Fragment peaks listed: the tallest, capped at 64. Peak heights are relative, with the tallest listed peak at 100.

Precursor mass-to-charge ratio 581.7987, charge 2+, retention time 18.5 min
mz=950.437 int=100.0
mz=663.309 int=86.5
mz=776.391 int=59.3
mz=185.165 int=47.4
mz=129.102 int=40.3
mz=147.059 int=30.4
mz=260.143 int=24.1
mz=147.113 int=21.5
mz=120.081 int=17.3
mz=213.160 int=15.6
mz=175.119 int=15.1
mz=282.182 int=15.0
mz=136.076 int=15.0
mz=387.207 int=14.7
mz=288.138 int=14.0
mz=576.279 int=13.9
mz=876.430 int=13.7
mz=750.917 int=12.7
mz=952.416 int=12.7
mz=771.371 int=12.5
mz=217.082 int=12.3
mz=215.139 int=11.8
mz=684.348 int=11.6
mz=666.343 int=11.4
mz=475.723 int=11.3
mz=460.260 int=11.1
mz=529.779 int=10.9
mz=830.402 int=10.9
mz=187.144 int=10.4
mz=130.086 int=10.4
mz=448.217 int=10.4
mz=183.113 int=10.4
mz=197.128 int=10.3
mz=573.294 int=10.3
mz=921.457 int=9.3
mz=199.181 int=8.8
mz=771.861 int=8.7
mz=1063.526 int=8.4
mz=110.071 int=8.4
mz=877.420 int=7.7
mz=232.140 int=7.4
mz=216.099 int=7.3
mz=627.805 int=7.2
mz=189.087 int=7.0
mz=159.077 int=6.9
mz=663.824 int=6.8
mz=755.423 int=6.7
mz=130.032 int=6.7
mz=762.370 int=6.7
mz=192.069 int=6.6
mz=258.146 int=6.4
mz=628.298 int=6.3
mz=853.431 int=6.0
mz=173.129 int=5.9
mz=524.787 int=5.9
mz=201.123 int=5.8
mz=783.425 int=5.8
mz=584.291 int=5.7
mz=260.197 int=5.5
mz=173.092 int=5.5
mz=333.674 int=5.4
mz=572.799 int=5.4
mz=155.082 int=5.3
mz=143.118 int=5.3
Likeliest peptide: VLC(+71.04)LSQSEGR (0.90)
Mods: propionamide on C3
Molecular formula: C47H83N15O17S
Calculated mass: 1161.5812 Da
Share of listed intensity explained: 53%
Source protein: Protein RRP5 homolog (PDCD11, Q14690)
Observed mass: 1161.583 Da
Fragment annotation: y(1) = 175.119; y(2) = 232.140; y(4) = 448.217; y(5) = 576.279; y(6) = 663.309; y(7) = 776.391; y(8) = 950.437; y(8)++ = 475.723; y(9) = 1063.526; b(2) = 213.160; b(3) = 387.207; a(2) = 185.165; p-H2O++ = 572.799; p-NH3++ = 573.294; int LS-CO = 173.129; int LS-H2O = 183.113; int SE-CO = 189.087; int LS = 201.123; int SQ = 216.099; int SE = 217.082; int LC(+71.04)-CO = 260.143; int LC(+71.04) = 288.138

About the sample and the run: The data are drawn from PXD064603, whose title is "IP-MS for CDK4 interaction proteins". The analysed material came from Homo sapiens. Sample details: strain: HEK-293T; material: cells; genotype: Flag empty vector; treatment: anti-Flag immunoprecipitation; time: 48 h after transfection; extract: Flag M2-agarose pull-down, SDS-PAGE. The protein sample was treated with trypsin for digestion. Measured on Orbitrap Fusion Lumos (HCD).